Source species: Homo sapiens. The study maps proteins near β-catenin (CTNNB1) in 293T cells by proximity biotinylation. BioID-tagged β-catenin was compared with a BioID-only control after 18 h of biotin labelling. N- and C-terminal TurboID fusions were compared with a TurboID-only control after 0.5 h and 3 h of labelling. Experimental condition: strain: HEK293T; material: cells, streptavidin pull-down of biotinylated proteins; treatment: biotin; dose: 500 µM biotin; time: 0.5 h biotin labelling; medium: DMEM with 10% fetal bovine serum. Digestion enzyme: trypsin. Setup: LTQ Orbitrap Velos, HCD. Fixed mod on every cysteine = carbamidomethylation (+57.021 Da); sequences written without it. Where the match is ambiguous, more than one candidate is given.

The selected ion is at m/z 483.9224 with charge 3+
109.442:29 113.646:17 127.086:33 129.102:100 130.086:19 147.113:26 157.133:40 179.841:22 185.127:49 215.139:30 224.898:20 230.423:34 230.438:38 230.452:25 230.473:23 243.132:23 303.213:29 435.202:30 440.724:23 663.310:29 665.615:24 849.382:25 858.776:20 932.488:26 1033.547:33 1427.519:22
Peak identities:
| m/z | ion |
|---|---|
| 147.113 | y1 +K |
| 303.213 | y2 +R |
| 932.488 | y7 |
| 1033.547 | y8 +T |
| 185.127 | b2 +IA |
| 129.102 | y1-H2O |
| 130.086 | y1-NH3 |
| 157.133 | a2 |
Proposed sequence: IAMTTCEQIVRK (very likely)
Molecular formula: C60H108N18O19S2
Calculated monoisotopic mass: 1448.7480 Da
Precursor mass error: -1.8 ppm
Intensity explained: 41%
Bond coverage: 5 of 11
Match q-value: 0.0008
Source protein: CCR4-NOT transcription complex subunit 1 (CNOT1, A5YKK6)
Residues: 1415-1426
Protein's organism: Homo sapiens
Precursor neutral mass: 1448.745 Da
Residues the ladder does not order: I1-A2, M3-T4, C6-V10